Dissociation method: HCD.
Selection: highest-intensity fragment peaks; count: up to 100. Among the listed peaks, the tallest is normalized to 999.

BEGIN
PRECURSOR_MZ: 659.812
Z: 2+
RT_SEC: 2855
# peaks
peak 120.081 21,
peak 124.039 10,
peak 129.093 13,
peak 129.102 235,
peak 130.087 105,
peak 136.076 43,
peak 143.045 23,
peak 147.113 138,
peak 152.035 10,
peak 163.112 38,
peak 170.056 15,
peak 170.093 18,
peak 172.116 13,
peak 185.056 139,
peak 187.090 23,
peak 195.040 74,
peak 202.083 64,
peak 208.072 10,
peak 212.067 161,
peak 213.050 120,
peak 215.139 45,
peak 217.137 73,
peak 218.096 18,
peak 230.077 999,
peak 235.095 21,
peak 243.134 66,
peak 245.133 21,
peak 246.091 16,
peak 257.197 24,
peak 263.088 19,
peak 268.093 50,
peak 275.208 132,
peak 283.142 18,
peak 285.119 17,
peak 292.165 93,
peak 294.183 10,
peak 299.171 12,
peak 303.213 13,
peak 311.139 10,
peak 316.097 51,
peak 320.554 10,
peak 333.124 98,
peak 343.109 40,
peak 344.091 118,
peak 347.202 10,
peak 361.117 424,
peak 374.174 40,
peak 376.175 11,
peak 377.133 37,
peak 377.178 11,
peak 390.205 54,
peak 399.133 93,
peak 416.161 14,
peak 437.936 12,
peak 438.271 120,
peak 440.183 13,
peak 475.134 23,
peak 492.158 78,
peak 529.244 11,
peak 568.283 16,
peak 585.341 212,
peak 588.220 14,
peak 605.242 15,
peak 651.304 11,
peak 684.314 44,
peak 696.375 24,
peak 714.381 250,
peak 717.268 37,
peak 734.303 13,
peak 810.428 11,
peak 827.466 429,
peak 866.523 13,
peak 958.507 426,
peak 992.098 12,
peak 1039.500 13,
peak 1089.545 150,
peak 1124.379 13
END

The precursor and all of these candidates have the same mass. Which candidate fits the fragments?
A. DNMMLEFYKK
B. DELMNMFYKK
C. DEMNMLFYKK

A
How many b and y ions match? 12 for A, 4 for B and 4 for C.

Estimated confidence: almost certain, 99%
Annotation:
mz,ion
230.08,b2
827.47,y6
958.51,y7
361.12,b3
714.38,y5
129.10,y1-H2O
585.34,y4
212.07,b2-H2O
1089.55,y8
147.11,y1
275.21,y2
213.05,b2-NH3
438.27,y3
344.09,b3-NH3
130.09,y1-NH3
333.12,a3
292.17,int YK
492.16,b4
217.14,int ML-CO
243.13,int LE
202.08,a2
390.21,int LEF
215.14,int LE-CO
136.08,Imm-Y
374.17,int MLE
343.11,b3-H2O
377.13,int NMM
696.38,y5-H2O
257.20,y2-H2O
475.13,b4-NH3
120.08,Imm-F
245.13,int ML
235.10,int MM-CO
263.09,int MM
283.14,int FY-CO
218.10,int NM-CO
246.09,int NM
605.24,b5
588.22,b5-NH3
440.18,int EFY
376.18,int MML
651.30,precursor-NH3(2+)
311.14,int FY